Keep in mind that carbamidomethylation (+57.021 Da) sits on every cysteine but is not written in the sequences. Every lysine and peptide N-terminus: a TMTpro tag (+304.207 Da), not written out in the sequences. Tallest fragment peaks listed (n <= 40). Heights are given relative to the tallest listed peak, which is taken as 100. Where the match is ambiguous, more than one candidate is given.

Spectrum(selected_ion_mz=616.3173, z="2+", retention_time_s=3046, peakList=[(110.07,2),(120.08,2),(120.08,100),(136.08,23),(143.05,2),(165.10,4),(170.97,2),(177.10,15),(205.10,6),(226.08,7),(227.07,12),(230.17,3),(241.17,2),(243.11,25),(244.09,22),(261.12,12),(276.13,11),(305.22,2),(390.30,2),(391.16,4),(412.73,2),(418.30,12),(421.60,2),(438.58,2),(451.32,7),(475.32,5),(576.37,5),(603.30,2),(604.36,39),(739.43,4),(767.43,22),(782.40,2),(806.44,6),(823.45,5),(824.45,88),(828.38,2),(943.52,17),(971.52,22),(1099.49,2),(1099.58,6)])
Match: LGEYGFQN, 0.99
Chemical formula: C50[13C]7H83N11[15N]2O17 | Error: -0.4 ppm | Backbone bonds with an ion: 7 of 7 | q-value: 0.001 | Order taken from the database: none
Interpreted peaks:
mz,ion
120.08,imm(F)
136.08,imm(Y)
177.10,internal GF-CO
205.10,internal GF
243.11,y2-H2O
244.09,y2-NH3
261.12,y2
276.13,internal FQ
305.22,whole tag
390.30,a1
391.16,y3-NH3
418.30,b1
475.32,b2
576.37,a3
604.36,b3
739.43,a4
767.43,b4
806.44,b5-H2O
824.45,b5
943.52,a6
971.52,b6
1099.58,b7

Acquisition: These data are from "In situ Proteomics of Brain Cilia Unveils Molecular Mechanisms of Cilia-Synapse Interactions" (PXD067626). Sampled organism(s): Mus musculus. Sample details: extract: streptavidin-enriched biotinylated proteins. Cleavage enzyme: trypsin. For these spectra the fragmentation method was HCD.